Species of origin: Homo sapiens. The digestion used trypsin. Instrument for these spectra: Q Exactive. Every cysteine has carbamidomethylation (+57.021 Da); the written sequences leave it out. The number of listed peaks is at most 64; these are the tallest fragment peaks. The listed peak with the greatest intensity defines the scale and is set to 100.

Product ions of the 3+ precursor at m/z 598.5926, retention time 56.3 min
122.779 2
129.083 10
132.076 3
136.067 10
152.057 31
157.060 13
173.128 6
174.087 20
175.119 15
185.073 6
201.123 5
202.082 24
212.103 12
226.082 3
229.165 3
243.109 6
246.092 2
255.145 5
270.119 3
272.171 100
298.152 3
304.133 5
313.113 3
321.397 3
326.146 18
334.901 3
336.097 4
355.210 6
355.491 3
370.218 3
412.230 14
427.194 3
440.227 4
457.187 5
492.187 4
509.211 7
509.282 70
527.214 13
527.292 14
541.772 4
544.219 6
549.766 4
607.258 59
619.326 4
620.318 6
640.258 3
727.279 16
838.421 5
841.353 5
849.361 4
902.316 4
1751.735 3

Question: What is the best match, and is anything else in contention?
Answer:
- NSPNNMSLSNQPGT[Phospho]PR (99%)

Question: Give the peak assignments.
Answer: internal SL-CO 173.13 | a(2) 174.09 | y(1) 175.12 | internal SL 201.12 | b(2) 202.08 | internal PN 212.10 | internal NQ 243.11 | internal NM 246.09 | y(2)-NH3 255.15 | y(2) 272.17 | y(5)²⁺ 304.13 | internal PNN 326.15 | internal PGT[Phospho] 336.10 | y(3)-H3PO4 355.21 | y(4)-H3PO4 412.23 | internal SNQP 427.19 | internal PNNM 457.19 | b(5)-H2O 509.21 | y(5)-H3PO4 509.28 | b(5) 527.21 | internal PNNMS 544.22 | y(5) 607.26 | b(6)-H2O 640.26 | b(7)-H2O 727.28 | y(8)-H3PO4 838.42 | b(8)-NH3 841.35 | y(7) 849.36

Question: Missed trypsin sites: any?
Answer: Missed cleavages: none.

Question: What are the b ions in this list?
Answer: b2 and b5.

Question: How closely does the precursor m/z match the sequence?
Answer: A theoretical m/z of 598.5927 puts the error at -0.2 ppm.

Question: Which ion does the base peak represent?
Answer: That's y(2) at m/z 272.171, in other words the last 2 residues (PR), charge 1+.